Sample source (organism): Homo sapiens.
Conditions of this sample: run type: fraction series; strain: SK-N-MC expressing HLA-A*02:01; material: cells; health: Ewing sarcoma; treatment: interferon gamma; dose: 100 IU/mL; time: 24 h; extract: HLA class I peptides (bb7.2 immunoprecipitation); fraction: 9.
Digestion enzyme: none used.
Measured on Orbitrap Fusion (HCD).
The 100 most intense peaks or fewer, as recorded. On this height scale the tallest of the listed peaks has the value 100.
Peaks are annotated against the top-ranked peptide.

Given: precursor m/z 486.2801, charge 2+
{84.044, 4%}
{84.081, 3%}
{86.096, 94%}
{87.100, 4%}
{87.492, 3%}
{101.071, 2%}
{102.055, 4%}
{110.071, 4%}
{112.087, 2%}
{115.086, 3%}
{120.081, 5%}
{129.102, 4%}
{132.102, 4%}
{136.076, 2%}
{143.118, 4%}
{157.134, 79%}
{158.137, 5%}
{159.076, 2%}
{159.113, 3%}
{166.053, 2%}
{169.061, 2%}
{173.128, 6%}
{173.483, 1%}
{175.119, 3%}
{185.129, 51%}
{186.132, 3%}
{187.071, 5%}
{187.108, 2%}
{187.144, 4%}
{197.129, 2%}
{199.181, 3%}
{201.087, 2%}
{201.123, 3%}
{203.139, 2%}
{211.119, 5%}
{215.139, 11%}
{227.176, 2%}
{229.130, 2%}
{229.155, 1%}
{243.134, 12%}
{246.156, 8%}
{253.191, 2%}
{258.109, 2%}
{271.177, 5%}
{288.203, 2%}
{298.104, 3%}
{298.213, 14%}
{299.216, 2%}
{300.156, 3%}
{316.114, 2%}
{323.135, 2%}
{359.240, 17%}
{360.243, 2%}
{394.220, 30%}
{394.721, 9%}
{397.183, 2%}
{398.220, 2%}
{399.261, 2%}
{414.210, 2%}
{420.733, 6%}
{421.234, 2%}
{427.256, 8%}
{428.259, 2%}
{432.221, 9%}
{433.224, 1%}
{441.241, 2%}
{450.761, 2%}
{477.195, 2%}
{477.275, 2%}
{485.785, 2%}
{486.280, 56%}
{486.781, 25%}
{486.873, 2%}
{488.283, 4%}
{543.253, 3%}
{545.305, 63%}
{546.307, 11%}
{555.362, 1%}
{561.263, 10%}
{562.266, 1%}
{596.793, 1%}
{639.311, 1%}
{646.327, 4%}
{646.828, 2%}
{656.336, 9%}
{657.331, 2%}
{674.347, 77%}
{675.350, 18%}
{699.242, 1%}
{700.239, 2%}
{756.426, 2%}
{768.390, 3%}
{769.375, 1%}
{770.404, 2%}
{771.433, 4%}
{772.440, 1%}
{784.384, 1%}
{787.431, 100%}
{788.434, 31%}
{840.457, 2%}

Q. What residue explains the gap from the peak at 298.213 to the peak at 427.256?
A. The spacing of 129.043 matches glutamate (E), whose residue mass is 129.043.

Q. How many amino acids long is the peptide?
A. It has 9 residues.

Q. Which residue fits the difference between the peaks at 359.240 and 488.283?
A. Between the peaks lies a gap of 129.043, matching glutamate (E), for which the residue mass is 129.043.

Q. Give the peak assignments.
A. E-H2O immonium at 84.044; L/I immonium at 86.096; L/I immonium+i at 87.100; E immonium at 102.055; R-NH3 immonium at 112.087; y1 at 132.102; a2 at 157.134; a2+i at 158.137; EG-CO internal at 159.076; EG-H2O internal at 169.061; b2 at 185.129; b2+i at 186.132; EG internal at 187.071; IL-CO internal at 199.181; EA internal at 201.087; LE-CO internal at 215.139; IL internal at 227.176; LE internal at 243.134; GEA internal at 258.109; y2-NH3 at 271.177; y2 at 288.203; EGE-H2O internal at 298.104; b3 at 298.213; b3+i at 299.216; LEG internal at 300.156; EGE internal at 316.114; y3 at 359.240; y3+i at 360.243; y7^2 at 394.220; y7^2+i at 394.721; a4 at 399.261; GEAR internal at 414.210; b8^2 at 420.733; b8^2+i at 421.234; b4 at 427.256; b4+i at 428.259; y8^2 at 450.761; parent-H2O^2 at 477.275; parent^2 at 486.280; parent^2+i at 486.781; y4 at 488.283; y5 at 545.305; y5+i at 546.307; y6-H2O at 656.336; y6 at 674.347; y6+i at 675.350; y7-NH3 at 770.404; y7 at 787.431; y7+i at 788.434; b8 at 840.457

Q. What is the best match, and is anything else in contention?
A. AILEGEARL
Est. probability: 0.99

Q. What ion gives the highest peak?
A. For m/z 787.431, the assignment is y7: the last 7 residues (LEGEARL), charge 1+.

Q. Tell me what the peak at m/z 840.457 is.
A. Peak at m/z 840.457, assigned b8: the first 8 residues (AILEGEAR), charge 1+.